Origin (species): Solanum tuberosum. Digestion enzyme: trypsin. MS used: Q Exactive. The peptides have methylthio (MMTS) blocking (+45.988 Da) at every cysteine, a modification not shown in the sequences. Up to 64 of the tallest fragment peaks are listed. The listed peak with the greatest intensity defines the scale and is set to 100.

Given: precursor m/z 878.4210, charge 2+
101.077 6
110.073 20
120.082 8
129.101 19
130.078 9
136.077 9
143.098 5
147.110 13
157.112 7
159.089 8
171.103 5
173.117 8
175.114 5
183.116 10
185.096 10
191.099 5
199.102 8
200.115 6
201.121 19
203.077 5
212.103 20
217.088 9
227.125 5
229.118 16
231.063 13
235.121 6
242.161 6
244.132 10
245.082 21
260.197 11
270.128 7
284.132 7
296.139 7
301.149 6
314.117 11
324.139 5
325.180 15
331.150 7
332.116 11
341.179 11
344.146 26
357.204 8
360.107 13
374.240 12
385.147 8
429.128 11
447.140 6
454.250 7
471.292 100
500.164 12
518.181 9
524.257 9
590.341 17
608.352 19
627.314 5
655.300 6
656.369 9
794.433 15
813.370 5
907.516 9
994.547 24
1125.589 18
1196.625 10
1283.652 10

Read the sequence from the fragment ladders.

Precursor (2+) at m/z 878.4210: neutral mass 1754.827 Da.

y ladder (C-terminus first), start = water + proton (19.018):
y2 260.197: +241.179 = a gap, perhaps K + L/I
y3 374.240: +114.043 = N
y4 471.292: +97.052 = P
y5 608.352: +137.060 = H
y6 794.433: +186.081 = W
y7 907.516: +113.083 = L/I
y8 994.547: +87.031 = S
y9 1125.589: +131.042 = M
y10 1196.625: +71.036 = A
y11 1283.652: +87.027 = S
MH+ exceeds the last y ion by 472.18, corresponding to an unresolved gap

From the N-terminus, the b series, with one proton (1.007) as its origin:
b2 229.118: +228.111 = a gap, perhaps D + L/I, or E + V, or M + P
b3 344.146: +115.028 = D

b 344.146 plus y 1283.652 differs from the neutral mass plus two protons by 129.04 = E

Combined: <gap 228.111>DESAMSLWHPN<gap 241.179>. These steps give only the mass of each gap. Leu and Ile weigh the same, so both are written L.

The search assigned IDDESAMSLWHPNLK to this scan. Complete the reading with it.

- ID: calculated 228.111, observed 228.111
- LK: calculated 241.179, observed 241.179
The peptide's calculated mass is 1754.830 Da.

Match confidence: firm, 99%
What each peak is:
m/z 110.073: imm(H)
m/z 129.101: y1-H2O
m/z 201.121: a2
m/z 212.103: internal PN
m/z 229.118: b2
m/z 231.063: internal DD
m/z 235.121: internal HP
m/z 260.197: y2
m/z 344.146: b3
m/z 374.240: y3
m/z 471.292: y4
m/z 608.352: y5
m/z 794.433: y6
m/z 813.370: y14-NH3++
m/z 907.516: y7
m/z 994.547: y8
m/z 1125.589: y9
m/z 1196.625: y10
m/z 1283.652: y11